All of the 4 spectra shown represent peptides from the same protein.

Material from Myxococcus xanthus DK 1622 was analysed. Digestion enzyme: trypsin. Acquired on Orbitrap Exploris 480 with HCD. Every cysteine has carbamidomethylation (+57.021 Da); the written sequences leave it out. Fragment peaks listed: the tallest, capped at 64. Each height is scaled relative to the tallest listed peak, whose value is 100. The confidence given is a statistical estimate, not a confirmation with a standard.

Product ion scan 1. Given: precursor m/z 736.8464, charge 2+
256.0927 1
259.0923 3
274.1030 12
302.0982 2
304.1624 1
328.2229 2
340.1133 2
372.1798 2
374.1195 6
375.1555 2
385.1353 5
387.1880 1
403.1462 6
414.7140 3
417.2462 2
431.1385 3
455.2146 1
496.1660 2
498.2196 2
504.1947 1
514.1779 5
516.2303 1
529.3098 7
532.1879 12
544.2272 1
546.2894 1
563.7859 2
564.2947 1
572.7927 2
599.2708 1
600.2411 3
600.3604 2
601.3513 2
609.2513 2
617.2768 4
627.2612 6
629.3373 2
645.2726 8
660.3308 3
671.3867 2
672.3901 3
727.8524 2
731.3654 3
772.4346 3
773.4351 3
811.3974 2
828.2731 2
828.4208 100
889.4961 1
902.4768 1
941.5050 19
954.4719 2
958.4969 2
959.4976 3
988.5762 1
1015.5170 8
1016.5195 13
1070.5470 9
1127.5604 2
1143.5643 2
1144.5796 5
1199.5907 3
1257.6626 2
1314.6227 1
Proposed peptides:
1) TGDEELPANELER, probability 0.99
Annotated peaks: 256.0927 -> b3-H2O | 259.0923 -> int(EE) | 274.1030 -> b3 | 302.0982 -> int(GDE) | 304.1624 -> y2 | 374.1195 -> int(DEE) | 385.1353 -> b4-H2O | 403.1462 -> b4 | 414.7140 -> y7++ | 417.2462 -> y3 | 431.1385 -> int(GDEE) | 504.1947 -> a5 | 514.1779 -> b5-H2O | 532.1879 -> b5 | 546.2894 -> y4 | 617.2768 -> a6 | 627.2612 -> b6-H2O | 645.2726 -> b6 | 660.3308 -> y5 | 731.3654 -> y6 | 811.3974 -> y7-NH3 | 828.4208 -> y7 | 941.5050 -> y8 | 1070.5470 -> y9 | 1199.5907 -> y10 | 1314.6227 -> y11
Likely interfering peptide: TLLQGGETAAPGTVR (2+), giving 328.2229 -> b3 | 529.3098 -> y5 | 671.3867 -> y7 | 772.4346 -> y8 | 958.4969 -> y10 | 1015.5170 -> y11

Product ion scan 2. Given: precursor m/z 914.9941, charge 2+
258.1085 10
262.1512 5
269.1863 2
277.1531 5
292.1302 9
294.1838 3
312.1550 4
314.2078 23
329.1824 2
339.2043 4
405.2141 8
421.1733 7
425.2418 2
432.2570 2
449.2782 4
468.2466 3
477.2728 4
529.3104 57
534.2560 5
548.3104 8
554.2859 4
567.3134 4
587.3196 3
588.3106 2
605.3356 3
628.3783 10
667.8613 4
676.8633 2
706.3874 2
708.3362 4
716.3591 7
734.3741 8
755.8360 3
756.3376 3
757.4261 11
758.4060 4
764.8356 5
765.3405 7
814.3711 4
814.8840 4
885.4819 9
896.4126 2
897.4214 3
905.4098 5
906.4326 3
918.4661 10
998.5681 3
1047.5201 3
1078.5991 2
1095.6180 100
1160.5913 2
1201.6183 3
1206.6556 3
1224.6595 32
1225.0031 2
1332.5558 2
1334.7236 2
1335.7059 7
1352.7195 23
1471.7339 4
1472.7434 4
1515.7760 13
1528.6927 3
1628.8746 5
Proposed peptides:
1) TVLYQEPLQEVPGLSR, probability 0.99
Annotated peaks: 258.1085 -> int(QE) | 262.1512 -> y2 | 277.1531 -> int(LY) | 292.1302 -> int(YQ) | 314.2078 -> b3 | 339.2043 -> int(PLQ) | 405.2141 -> int(LYQ) | 421.1733 -> int(YQE) | 432.2570 -> y4 | 449.2782 -> a4 | 468.2466 -> int(QEPL) | 477.2728 -> b4 | 529.3104 -> y5 | 534.2560 -> int(LYQE) | 548.3104 -> y10++ | 567.3134 -> int(PLQEV) | 587.3196 -> b5-H2O | 605.3356 -> b5 | 628.3783 -> y6 | 667.8613 -> y12-H2O++ | 676.8633 -> y12++ | 716.3591 -> b6-H2O | 734.3741 -> b6 | 757.4261 -> y7 | 885.4819 -> y8 | 998.5681 -> y9 | 1078.5991 -> y10-NH3 | 1095.6180 -> y10 | 1201.6183 -> b10 | 1206.6556 -> y11-H2O | 1224.6595 -> y11 | 1352.7195 -> y12 | 1515.7760 -> y13 | 1628.8746 -> y14

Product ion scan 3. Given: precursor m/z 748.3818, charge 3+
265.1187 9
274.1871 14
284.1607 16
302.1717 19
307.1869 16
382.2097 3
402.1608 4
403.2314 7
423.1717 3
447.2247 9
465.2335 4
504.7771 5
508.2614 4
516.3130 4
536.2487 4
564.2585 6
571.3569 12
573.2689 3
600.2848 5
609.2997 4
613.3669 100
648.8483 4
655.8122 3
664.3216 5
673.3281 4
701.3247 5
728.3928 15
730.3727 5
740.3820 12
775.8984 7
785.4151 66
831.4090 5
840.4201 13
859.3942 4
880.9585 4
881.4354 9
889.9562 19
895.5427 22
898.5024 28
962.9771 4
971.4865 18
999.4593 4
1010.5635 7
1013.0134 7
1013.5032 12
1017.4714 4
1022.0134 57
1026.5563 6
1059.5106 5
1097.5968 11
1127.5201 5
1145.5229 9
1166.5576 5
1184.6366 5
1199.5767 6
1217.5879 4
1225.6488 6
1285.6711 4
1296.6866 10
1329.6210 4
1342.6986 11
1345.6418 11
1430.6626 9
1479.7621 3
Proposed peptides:
1) SITYVEAHGTGTQLGDPIEVR, probability 0.99
Annotated peaks: 265.1187 -> int(TY) | 274.1871 -> y2 | 284.1607 -> b3-H2O | 302.1717 -> b3 | 307.1869 -> y5++ | 403.2314 -> y3 | 447.2247 -> b4-H2O | 465.2335 -> b4 | 504.7771 -> y9-H2O++ | 516.3130 -> y4 | 600.2848 -> b12-H2O++ | 609.2997 -> b12++ | 613.3669 -> y5 | 664.3216 -> b13-H2O++ | 673.3281 -> b13++ | 728.3928 -> y6 | 740.3820 -> y14++ | 775.8984 -> y15++ | 785.4151 -> y7 | 831.4090 -> y16-H2O++ | 840.4201 -> y16++ | 880.9585 -> y17-H2O++ | 881.4354 -> y17-NH3++ | 889.9562 -> y17++ | 898.5024 -> y8 | 962.9771 -> y18-NH3++ | 971.4865 -> y18++ | 1013.0134 -> y19-H2O++ | 1013.5032 -> y19-NH3++ | 1022.0134 -> y19++ | 1026.5563 -> y9 | 1059.5106 -> b10 | 1184.6366 -> y11 | 1199.5767 -> b12-H2O | 1217.5879 -> b12 | 1285.6711 -> y12 | 1342.6986 -> y13 | 1345.6418 -> b13 | 1479.7621 -> y14

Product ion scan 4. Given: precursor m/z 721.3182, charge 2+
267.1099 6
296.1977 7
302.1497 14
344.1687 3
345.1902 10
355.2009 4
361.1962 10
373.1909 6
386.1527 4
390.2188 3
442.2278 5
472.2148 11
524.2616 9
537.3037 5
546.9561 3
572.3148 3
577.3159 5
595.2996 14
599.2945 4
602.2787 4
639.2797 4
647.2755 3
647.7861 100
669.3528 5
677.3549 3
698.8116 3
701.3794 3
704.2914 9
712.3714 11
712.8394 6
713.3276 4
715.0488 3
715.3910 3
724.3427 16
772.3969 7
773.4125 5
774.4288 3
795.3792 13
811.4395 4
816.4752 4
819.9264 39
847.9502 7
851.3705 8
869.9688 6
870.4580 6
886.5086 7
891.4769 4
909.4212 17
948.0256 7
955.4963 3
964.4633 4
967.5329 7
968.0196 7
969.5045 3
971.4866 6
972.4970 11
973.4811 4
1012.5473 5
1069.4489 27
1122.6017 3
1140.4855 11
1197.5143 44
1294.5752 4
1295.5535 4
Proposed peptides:
1) FPGACNAEAYWR, probability 0.99
Annotated peaks: 302.1497 -> b3 | 344.1687 -> y2-NH3 | 345.1902 -> a4 | 361.1962 -> y2 | 373.1909 -> b4 | 386.1527 -> int(PGAC) | 524.2616 -> y3 | 595.2996 -> y4 | 639.2797 -> y11-NH3++ | 647.7861 -> y11++ | 724.3427 -> y5 | 795.3792 -> y6 | 909.4212 -> y7 | 1069.4489 -> y8 | 1140.4855 -> y9 | 1197.5143 -> y10 | 1294.5752 -> y11

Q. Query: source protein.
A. Polyketide synthase type I (MXAN_3619, Q1D6B7).